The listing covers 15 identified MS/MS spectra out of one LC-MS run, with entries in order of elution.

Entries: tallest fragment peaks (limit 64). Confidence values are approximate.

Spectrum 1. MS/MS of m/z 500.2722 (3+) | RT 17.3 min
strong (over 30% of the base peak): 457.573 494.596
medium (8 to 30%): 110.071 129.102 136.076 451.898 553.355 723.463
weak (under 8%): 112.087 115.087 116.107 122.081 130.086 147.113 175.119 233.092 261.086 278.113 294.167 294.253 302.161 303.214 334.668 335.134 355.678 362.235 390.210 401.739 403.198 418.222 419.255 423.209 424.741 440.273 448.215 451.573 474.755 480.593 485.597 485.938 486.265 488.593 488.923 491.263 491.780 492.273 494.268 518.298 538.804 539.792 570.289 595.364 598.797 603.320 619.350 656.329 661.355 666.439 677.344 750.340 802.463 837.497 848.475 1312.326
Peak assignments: 147.113 (y1 +K), 303.214 (y2 +R), 518.298 (y5 +SAG), 619.350 (y6 +T), 538.804 (y10(2+)), 603.320 (y11(2+) +E), 294.167 (b2 +HR), 423.209 (b3 +E), 355.678 (b5(2+) +MR), 570.289 (b10(2+)), 598.797 (b11(2+) +G), 129.102 (y1-18), 130.086 (y1-17), 750.340 (b6-17), 494.268 (parent-18(3+)), 494.596 (parent-17(3+)), 110.071 (Imm-H), 112.087 (Imm-R-17)
Call: HREMRGLTSAGRK, very high, 99%
Modifications: none; Precursor error: +0.1 ppm; Explained intensity: 26%; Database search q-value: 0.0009; Residues whose order the peaks leave open: H1-R2, M4-R5, G6-L7, S9-A10

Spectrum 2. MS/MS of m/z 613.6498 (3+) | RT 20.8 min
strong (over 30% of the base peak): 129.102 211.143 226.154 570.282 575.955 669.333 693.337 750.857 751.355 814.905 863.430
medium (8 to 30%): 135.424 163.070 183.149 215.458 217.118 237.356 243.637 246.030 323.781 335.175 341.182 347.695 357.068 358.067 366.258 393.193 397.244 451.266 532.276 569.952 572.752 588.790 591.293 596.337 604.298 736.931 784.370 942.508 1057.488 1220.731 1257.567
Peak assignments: 163.070 (y2 +SG), 532.276 (y5 +RVN), 669.333 (y6 +H), 335.175 (y6(2+)), 784.370 (y7 +D), 572.752 (y11(2+)), 1257.567 (y12 +L), 693.337 (y13(2+) +K), 750.857 (y14(2+) +D), 814.905 (y15(2+) +K), 863.430 (y16(2+) +P), 575.955 (y16(3+)), 211.143 (b2 +LP), 183.149 (a2), 341.182 (int PKD), 751.355 (y14(2+) iso1)
Call: LPKDKLSSADDHRVNSG, very high, 99%
Modifications: none; Precursor error: -0.4 ppm; Explained intensity: 50%; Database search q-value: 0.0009; Residues whose order the peaks leave open: S7-D10, R13-N15, S16-G17

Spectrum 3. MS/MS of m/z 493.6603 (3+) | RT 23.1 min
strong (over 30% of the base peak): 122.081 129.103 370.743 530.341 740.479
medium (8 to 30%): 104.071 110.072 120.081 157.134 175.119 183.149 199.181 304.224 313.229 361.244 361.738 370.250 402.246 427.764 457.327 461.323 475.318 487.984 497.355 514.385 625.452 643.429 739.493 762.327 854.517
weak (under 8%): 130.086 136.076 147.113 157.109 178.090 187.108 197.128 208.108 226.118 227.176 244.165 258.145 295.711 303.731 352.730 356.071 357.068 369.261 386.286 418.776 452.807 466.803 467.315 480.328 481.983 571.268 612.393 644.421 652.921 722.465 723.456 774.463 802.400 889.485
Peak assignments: 175.119 (y1 +R), 402.246 (y3 +NL), 530.341 (y4 +K), 643.429 (y5 +L), 740.479 (y6 +P), 370.743 (y6(2+)), 854.517 (y7 +N), 427.764 (y7(2+)), 369.261 (b3 +RVL), 497.355 (b4 +K), 625.452 (b5 +K), 313.229 (b5(2+)), 739.493 (b6 +N), 370.250 (b6(2+)), 418.776 (b7(2+) +P), 475.318 (b8(2+) +L), 157.109 (y1-18), 723.456 (y6-17), 120.081 (b2-17(2+)), 480.328 (b4-17), 304.224 (b5-18(2+)), 722.465 (b6-17), 361.244 (b6-18(2+)), 361.738 (b6-17(2+)), 466.803 (b8-17(2+)), 644.421 (b11-17(2+)), 487.984 (parent-17(3+))
Call: RVLKKNPLKNLR, very high, 99%
Modifications: none; Precursor error: +1.5 ppm; Explained intensity: 57%; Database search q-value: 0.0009; Residues whose order the peaks leave open: R1-L3, N10-L11

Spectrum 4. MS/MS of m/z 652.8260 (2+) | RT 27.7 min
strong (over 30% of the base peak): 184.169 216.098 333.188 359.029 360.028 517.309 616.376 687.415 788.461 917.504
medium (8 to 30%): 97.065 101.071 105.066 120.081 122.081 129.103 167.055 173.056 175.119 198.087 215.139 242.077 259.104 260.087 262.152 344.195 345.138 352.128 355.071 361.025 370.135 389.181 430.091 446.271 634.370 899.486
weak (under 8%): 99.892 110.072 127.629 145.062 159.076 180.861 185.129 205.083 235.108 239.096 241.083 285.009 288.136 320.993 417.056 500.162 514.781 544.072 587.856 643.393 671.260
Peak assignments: 175.119 (y1 +R), 262.152 (y2 +S), 333.188 (y3 +A), 446.271 (y4 +I), 517.309 (y5 +A), 616.376 (y6 +V), 687.415 (y7 +A), 788.461 (y8 +T), 917.504 (y9 +E), 173.056 (b2 +GD), 260.087 (b3 +S), 899.486 (y9-18), 242.077 (b3-18), 370.135 (b4-18), 500.162 (b5-17), 671.260 (b7-18), 145.062 (a2), 159.076 (int AS), 185.129 (int AI), 198.087 (int SQ-18), 216.098 (int SQ), 345.138 (int SQE), 101.071 (Imm-Q)
Call: GDSQETAVAIASR, very high, 99%
Modifications: none; Precursor error: +0.5 ppm; Explained intensity: 58%; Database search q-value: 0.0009; Residues whose order the peaks leave open: G1-D2

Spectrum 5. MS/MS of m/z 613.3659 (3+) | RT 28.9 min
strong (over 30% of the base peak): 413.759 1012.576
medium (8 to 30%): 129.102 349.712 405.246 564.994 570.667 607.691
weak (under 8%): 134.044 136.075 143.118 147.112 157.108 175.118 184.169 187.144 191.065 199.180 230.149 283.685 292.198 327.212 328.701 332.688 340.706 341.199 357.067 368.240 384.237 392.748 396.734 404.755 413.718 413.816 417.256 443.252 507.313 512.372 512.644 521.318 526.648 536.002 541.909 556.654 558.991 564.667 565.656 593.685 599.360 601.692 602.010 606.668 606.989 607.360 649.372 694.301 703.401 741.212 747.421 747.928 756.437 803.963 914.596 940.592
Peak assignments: 147.112 (y1 +K), 417.256 (y3 +RN), 413.759 (y6(2+) +PRR), 649.372 (y11(2+)), 756.437 (y13(2+) +TI), 327.212 (b3 +VAR), 1012.576 (b10), 129.102 (y1-18), 405.246 (y6-17(2+)), 747.928 (y13-17(2+)), 143.118 (a2), 607.360 (parent-18(3+)), 607.691 (parent-17(3+))
Call: VARTIGISVDPRRRNK, high, 90%
Modifications: none; Precursor error: +0.0 ppm; Explained intensity: 57%; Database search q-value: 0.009; Residues whose order the peaks leave open: V1-R3, T4-I5, G6-D10, P11-R13, R14-N15

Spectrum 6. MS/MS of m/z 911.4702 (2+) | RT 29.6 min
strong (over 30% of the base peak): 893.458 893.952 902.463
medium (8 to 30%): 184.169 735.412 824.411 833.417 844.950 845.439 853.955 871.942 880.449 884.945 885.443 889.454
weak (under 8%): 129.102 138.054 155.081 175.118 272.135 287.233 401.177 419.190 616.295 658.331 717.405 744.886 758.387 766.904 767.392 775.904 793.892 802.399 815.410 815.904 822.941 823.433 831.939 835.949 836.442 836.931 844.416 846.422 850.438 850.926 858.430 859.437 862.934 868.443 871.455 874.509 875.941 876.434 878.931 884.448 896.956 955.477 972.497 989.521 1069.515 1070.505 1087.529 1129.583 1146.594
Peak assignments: 175.118 (y1 +R), 735.412 (y6), 850.438 (y7 +D), 775.904 (y13(2+)), 853.955 (y14(2+) +R), 272.135 (b2 +DR), 401.177 (b3 +E), 658.331 (b5 +TR), 972.497 (b8 +SAR), 1087.529 (b9 +D), 824.411 (b14(2+)), 717.405 (y6-18), 833.417 (y7-17), 989.521 (y8-17), 1146.594 (y10-18), 766.904 (y13-18(2+)), 767.392 (y13-17(2+)), 844.950 (y14-18(2+)), 845.439 (y14-17(2+)), 1069.515 (b9-18), 1070.505 (b9-17), 815.410 (b14-18(2+)), 815.904 (b14-17(2+)), 902.463 (parent-18(2+))
Call: DRETRSARDTAQIFR, very high, 99%
Modifications: none; Precursor error: +0.9 ppm; Explained intensity: 49%; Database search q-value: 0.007; Residues whose order the peaks leave open: T4-R5, S6-R8, T10-F14

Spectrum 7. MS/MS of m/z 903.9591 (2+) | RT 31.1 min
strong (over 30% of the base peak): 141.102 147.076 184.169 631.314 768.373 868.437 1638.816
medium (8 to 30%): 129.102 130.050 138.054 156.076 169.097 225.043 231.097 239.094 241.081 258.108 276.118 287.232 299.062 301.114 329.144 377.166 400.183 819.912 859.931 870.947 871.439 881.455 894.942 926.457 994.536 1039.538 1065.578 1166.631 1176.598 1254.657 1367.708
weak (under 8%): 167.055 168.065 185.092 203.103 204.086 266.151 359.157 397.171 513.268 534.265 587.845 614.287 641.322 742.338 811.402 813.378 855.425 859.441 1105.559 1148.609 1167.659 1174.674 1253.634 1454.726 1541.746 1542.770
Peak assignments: 534.265 (y5), 631.314 (y6 +P), 768.373 (y7 +H), 881.455 (y8 +L), 994.536 (y9 +I), 1065.578 (y10 +A), 1166.631 (y11 +T), 1367.708 (y13 +NS), 1454.726 (y14 +S), 1541.746 (y15 +S), 1638.816 (y16 +P), 819.912 (y16(2+)), 868.437 (y17(2+) +P), 169.097 (b2 +AP), 266.151 (b3 +P), 742.338 (b8), 813.378 (b9 +A), 926.457 (b10 +I), 1039.538 (b11 +L), 1176.598 (b12 +H), 614.287 (y6-17), 1148.609 (y11-18), 811.402 (y16-17(2+)), 859.441 (y17-18(2+)), 859.931 (y17-17(2+)), 141.102 (a2), 894.942 (parent-18(2+)), 185.092 (int PS)
Call: APPSSNSTAILHPSSRQG, very high, 99%
Modifications: none; Precursor error: +0.9 ppm; Explained intensity: 55%; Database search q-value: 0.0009; Residues whose order the peaks leave open: N6-S7, S14-G18

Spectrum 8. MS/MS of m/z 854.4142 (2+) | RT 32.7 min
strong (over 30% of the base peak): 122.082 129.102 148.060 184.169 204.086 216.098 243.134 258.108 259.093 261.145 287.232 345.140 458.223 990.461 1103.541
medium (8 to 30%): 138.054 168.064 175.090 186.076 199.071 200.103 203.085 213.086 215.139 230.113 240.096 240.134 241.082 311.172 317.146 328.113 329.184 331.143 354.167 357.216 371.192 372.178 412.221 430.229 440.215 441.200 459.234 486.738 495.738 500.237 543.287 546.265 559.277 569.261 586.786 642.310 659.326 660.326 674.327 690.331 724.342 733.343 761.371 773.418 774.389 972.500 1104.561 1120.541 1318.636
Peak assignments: 148.060 (y1 +E), 261.145 (y2 +L), 203.085 (b2 +MA), 331.143 (b3 +Q), 459.234 (b4 +K), 546.265 (b5 +S), 674.327 (b6 +Q), 761.371 (b7 +S), 990.461 (b9 +TQ), 495.738 (b9(2+)), 1103.541 (b10 +I), 1318.636 (b12 +SQ), 724.342 (b13(2+) +E), 243.134 (y2-18), 372.178 (y3-18), 500.237 (y4-18), 486.738 (b9-18(2+)), 586.786 (b11-18(2+)), 175.090 (a2), 311.172 (int QIS-18), 317.146 (int QST), 329.184 (int QIS), 345.140 (int SQE), 371.192 (int QEL), 430.229 (int STQI), 458.223 (int ISQE)
Call: MAQKSQSTQISQELE, very high, 99%
Modifications: none; Precursor error: -0.4 ppm; Explained intensity: 44%; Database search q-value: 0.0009; Residues whose order the peaks leave open: M1-A2, T8-Q9, S11-Q12

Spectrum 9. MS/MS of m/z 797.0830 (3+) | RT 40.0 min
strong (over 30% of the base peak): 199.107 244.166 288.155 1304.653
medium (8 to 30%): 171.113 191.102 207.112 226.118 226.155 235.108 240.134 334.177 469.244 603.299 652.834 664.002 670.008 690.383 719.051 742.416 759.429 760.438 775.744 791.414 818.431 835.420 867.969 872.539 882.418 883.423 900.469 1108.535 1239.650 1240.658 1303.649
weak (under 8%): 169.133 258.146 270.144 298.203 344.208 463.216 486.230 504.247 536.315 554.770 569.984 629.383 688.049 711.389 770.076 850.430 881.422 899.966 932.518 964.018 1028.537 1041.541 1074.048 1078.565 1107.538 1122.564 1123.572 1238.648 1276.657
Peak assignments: 244.166 (y2 +PK), 872.539 (y7), 850.430 (y14(2+)), 899.966 (y15(2+) +V), 964.018 (y16(2+) +K), 1028.537 (y17(2+) +E), 719.051 (y18(3+) +V), 235.108 (b2 +SF), 334.177 (b3 +V), 463.216 (b4 +E), 690.383 (b6 +KV), 226.155 (y2-18), 818.431 (y14-64(2+)), 867.969 (y15-64(2+)), 207.112 (a2), 791.414 (parent-17(3+))
Call: SFVEKVM[+15.9949]QEQGTHPKFQKPK, high, 90%
Modifications: oxidation on M7; Precursor error: +0.5 ppm; Explained intensity: 24%; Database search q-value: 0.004; Residues whose order the peaks leave open: S1-F2, M7-H13, P14-K18, P19-K20

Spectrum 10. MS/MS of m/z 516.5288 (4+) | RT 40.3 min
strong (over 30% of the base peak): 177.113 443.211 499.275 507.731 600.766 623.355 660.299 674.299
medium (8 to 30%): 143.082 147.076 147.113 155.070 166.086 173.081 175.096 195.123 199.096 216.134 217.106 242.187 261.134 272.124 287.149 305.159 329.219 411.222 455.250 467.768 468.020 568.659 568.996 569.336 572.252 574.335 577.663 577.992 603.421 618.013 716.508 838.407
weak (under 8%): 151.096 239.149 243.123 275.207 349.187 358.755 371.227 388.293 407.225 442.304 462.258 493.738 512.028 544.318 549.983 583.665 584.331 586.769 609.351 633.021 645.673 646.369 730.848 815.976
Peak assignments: 147.113 (y1 +K), 275.207 (y2 +K), 388.293 (y3 +L), 603.421 (y5 +SK), 716.508 (y6 +L), 358.755 (y6(2+)), 584.331 (b5), 443.211 (b8(2+) +GED), 507.731 (b9(2+) +E), 572.252 (b10(2+) +E), 600.766 (b11(2+) +G), 674.299 (b12(2+) +F), 730.848 (b13(2+) +L), 838.407 (b15(2+) +SK), 512.028 (parent-18(4+)), 329.219 (int LSK), 442.304 (int LSKL)
Call: ARREAGEDEEGFLSKLKK, very high, 99%
Modifications: none; Precursor error: +2.6 ppm; Explained intensity: 35%; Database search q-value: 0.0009; Residues whose order the peaks leave open: A1-A5, G6-D8, S14-K15

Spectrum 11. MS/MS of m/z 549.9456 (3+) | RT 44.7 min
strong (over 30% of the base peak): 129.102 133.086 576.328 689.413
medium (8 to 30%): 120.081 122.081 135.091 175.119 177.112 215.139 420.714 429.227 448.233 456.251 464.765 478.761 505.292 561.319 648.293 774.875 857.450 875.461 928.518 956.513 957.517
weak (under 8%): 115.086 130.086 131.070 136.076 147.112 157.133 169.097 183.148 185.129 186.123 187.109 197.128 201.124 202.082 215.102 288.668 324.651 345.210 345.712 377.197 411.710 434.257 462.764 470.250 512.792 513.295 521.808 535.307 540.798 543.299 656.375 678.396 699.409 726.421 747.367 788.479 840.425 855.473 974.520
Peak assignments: 175.119 (y1 +R), 648.293 (y5), 324.651 (y5(2+)), 747.367 (y6 +V), 875.461 (y7 +K), 974.520 (y8 +V), 774.875 (y13(2+)), 215.102 (b2 +VD), 957.517 (y8-17), 187.109 (a2)
Call: VDEQTTVKVPMMNR, high, 90%
Modifications: none; Precursor error: +1.8 ppm; Explained intensity: 12%; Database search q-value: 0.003; Residues whose order the peaks leave open: E3-T6, P10-N13
Likely also present: KREELSNVLAAMRK [z=3] - 147.112 (y1), 434.257 (y3), 505.292 (y4), 576.328 (y5), 656.375 (b5), 689.413 (y6), 788.479 (y7), 857.450 (b7), 956.513 (b8)

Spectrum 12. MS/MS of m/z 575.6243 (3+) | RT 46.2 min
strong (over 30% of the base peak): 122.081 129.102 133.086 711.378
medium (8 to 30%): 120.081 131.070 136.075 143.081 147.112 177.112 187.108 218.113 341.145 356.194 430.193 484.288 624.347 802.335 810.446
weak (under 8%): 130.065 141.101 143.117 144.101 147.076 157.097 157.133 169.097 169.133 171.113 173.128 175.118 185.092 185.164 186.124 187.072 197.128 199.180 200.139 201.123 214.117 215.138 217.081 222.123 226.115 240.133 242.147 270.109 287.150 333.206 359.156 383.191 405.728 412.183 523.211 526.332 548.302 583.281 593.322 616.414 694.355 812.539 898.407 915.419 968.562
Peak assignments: 147.112 (y1 +K), 624.347 (y5), 711.378 (y6 +S), 356.194 (y6(2+)), 810.446 (y7 +V), 405.728 (y7(2+)), 593.322 (y10(2+) +FDI), 240.133 (b2 +[-17.0265]-QK), 185.092 (b3(2+) +E), 802.335 (b7), 915.419 (b8 +I), 129.102 (y1-18), 147.076 (y2-17(2+)), 694.355 (y6-17), 222.123 (b2-18), 523.211 (b5-17), 120.081 (Imm-F), 136.075 (Imm-Y)
Call: [-17.0265]-QKEGNFDIVSGTRYK, very high, 99%
Modifications: cyclisation to pyroglutamate on the N-terminus; Precursor error: -1.1 ppm; Explained intensity: 43%; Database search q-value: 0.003; Residues whose order the peaks leave open: Q1-K2, G4-N5, F6-D7, G11-Y14

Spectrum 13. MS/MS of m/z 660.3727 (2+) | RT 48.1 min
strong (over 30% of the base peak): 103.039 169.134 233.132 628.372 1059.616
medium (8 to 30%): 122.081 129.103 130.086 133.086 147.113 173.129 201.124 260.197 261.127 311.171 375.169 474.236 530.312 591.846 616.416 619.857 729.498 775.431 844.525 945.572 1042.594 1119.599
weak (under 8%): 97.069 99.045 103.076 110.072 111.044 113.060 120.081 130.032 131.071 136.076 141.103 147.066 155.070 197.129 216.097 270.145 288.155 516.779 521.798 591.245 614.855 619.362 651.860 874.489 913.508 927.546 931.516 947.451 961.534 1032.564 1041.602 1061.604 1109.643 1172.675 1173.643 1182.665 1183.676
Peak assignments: 147.113 (y1 +K), 260.197 (y2 +L), 616.416 (y5 +SRI), 729.498 (y6 +L), 844.525 (y7 +D), 945.572 (y8 +T), 1059.616 (y9 +N), 530.312 (y9(2+)), 261.127 (b2 +M[+15.9949]I), 375.169 (b3 +N), 591.245 (b5 +TD), 474.236 (b8(2+) +LSR), 129.103 (y1-18), 130.086 (y1-17), 1041.602 (y9-18), 1042.594 (y9-17), 521.798 (y9-17(2+)), 197.129 (b2-64), 311.171 (b3-64), 233.132 (a2), 628.372 (parent-64(2+)), 651.860 (parent-17(2+)), 173.129 (int LS-28), 201.124 (int LS), 216.097 (int NT)
Call: M[+15.9949]INTDLSRILK, very high, 99%
Modifications: oxidation on M1; Precursor error: +2.3 ppm; Explained intensity: 62%; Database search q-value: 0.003; Residues whose order the peaks leave open: M1-I2, S7-R8

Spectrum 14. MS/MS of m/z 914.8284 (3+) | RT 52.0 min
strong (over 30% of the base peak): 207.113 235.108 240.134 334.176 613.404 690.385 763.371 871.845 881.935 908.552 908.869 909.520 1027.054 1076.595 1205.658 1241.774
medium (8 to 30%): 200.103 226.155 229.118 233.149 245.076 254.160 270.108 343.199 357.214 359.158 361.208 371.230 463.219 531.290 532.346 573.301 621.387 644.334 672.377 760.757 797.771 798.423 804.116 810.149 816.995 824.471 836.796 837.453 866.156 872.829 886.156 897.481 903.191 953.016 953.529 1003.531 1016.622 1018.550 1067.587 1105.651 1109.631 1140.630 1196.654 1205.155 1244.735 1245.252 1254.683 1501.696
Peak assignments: 613.404 (y5), 1016.622 (y8 +FQK), 1241.774 (y10 +PK), 621.387 (y10(2+)), 1027.054 (y17(2+)), 1076.595 (y18(2+) +V), 1140.630 (y19(2+) +K), 1205.155 (y20(2+) +E), 1254.683 (y21(2+) +V), 836.796 (y21(3+)), 235.108 (b2 +SF), 334.176 (b3 +V), 463.219 (b4 +E), 690.385 (b6 +KV), 1501.696 (b13), 371.230 (y3-17), 824.471 (y14-17(2+)), 953.016 (y16-17(2+)), 1018.550 (y17-17(2+)), 1067.587 (y18-18(2+)), 1196.654 (y20-17(2+)), 573.301 (b5-18), 672.377 (b6-18), 207.113 (a2), 226.155 (int PK), 229.118 (int VE), 357.214 (int VEK), 1205.658 (y20(2+) iso1)
Call: SFVEKVMQEQGTHPKFQKPKQLK, high, 90%
Modifications: none; Precursor error: -1.9 ppm; Explained intensity: 49%; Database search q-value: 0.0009; Residues whose order the peaks leave open: S1-F2, M7-H13, P14-K15, F16-K18, P19-K23

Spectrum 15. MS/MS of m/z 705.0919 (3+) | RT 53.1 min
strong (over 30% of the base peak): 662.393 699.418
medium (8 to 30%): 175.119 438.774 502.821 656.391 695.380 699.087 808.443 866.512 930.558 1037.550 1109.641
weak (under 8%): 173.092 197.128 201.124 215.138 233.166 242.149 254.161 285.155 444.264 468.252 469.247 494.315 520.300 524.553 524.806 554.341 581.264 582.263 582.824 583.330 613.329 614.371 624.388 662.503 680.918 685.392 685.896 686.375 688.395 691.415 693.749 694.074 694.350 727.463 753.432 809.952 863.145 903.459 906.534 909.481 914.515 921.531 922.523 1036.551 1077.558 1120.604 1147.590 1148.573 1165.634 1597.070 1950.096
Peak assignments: 502.821 (y8(2+)), 680.918 (y11(2+) +IKD), 809.952 (y13(2+) +EE), 930.558 (y15(2+) +KI), 254.161 (b2 +PR), 624.388 (b5 +KIE), 753.432 (b6 +E), 866.512 (b7 +I), 1109.641 (b9 +KD), 685.392 (b11(2+) +FL), 614.371 (y5-17), 727.463 (y6-17), 494.315 (y8-17(2+)), 1950.096 (b16-17), 699.087 (parent-18(3+)), 699.418 (parent-17(3+)), 685.896 (b11(2+) iso1)
Call: PRKIEEIKDFLLTARRK, high, 90%
Modifications: none; Precursor error: +0.3 ppm; Explained intensity: 35%; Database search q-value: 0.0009; Residues whose order the peaks leave open: P1-R2, K3-I4, K8-D9, F10-L11, L12-K17

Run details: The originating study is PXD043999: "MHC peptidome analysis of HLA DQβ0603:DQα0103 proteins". This one is from Homo sapiens. HLA-DQ peptides eluted from purified protein, C18 cartridge cleanup (0.1% TFA wash, 50% acetonitrile elution), nanoLC C18 60 min gradient, Q Exactive data-dependent CID MS/MS, label free. Sample details: material: EBV-transformed B cell line, HLA-DQ peptidome. Data were acquired on peptides that had not been treated with a protease. Note that the data were acquired on Q Exactive with HCD fragmentation.